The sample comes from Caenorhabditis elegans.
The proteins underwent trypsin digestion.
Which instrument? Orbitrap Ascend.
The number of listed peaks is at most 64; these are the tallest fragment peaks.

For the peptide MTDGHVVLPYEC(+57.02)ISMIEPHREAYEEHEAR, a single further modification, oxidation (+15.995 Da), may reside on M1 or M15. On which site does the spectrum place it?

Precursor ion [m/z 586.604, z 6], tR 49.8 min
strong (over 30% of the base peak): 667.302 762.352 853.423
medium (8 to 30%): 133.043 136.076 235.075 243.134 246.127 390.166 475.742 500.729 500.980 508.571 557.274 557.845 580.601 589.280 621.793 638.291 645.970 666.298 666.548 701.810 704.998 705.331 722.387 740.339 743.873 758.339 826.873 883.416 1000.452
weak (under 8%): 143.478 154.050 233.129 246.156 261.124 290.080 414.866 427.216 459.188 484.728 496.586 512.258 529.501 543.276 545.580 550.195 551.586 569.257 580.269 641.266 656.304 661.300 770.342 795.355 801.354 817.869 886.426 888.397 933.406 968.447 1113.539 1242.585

The modification resides on M15; written in full, MTDGHVVLPYEC(+57.02)ISM(+15.99)IEPHREAYEEHEAR. The ions y15+++ at 638.291, y16+++ at 667.302 and b8 at 853.423 fit M15 and not M1.

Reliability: 99%
Fragment annotation: y16+++ (667.302) | y12++ (762.352) | b8 (853.423) | y17+++ iso1 (705.331) | y15+++ (638.291) | y14++ (883.416) | b9++ (475.742) | y14+++ (589.280) | y12+++ (508.571) | internal PYE (390.166) | y13++ (826.873) | b7 (740.339) | y17+++ (704.998) | b12++ (701.810) | C(cam) immonium (133.043) | b11++ (621.793) | Y immonium (136.076) | y16++ (1000.452) | b10++ (557.274) | internal IE (243.134) | internal SM(+15.99) (235.075) | b8++ (427.216) | internal PY-CO (233.129) | y2 (246.156) | y16-CH4SO++ (968.447) | b10 (1113.539) | b11 (1242.585) | y13+++ (551.586) | y19+++ (801.354) | internal PY (261.124) | y4 (512.258) | y6 (770.342) | b6 (641.266) | internal PYEC(+57.02) (550.195) | y7 (933.406) | y13-H2O++ (817.869) | internal EC(+57.02) (290.080)